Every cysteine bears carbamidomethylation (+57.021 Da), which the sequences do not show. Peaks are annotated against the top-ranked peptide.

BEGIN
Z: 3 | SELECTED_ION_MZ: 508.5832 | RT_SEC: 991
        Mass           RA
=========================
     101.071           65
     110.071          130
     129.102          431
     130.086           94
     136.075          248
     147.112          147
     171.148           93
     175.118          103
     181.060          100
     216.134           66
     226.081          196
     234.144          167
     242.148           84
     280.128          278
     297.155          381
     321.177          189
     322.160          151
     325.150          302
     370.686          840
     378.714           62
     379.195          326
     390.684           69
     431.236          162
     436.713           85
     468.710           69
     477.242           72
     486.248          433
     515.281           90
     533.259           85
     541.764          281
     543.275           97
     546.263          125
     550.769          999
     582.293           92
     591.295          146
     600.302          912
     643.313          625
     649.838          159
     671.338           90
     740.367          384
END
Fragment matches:
mz,ion
550.77,y9++
600.30,y10++
486.25,y8++
129.10,y1-H2O
297.16,a3
325.15,b3
541.76,y9-H2O++
226.08,b2
321.18,y3
234.14,y2
649.84,y11++
147.11,y1
591.30,y10-H2O++
110.07,imm. H
130.09,y1-NH3
436.71,y7++
477.24,y8-H2O++
216.13,y2-H2O
101.07,imm. Q
Proposed sequence: [Gln->pyro-Glu]-QNVVEVREEHSSK
Probability correct: 90%
Also possible: nothing close
Chemical formula: C63H102N20O24 | Calculated mass: 1522.7376 Da | Error: -6.4 ppm | Matched intensity: 56% | Bonds covered: 8 of 12 | Observed mass: 1522.728 Da

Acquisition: Taxonomy: Homo sapiens. Recorded for this sample: material: ejaculated spermatozoa. The method of fragmentation was HCD.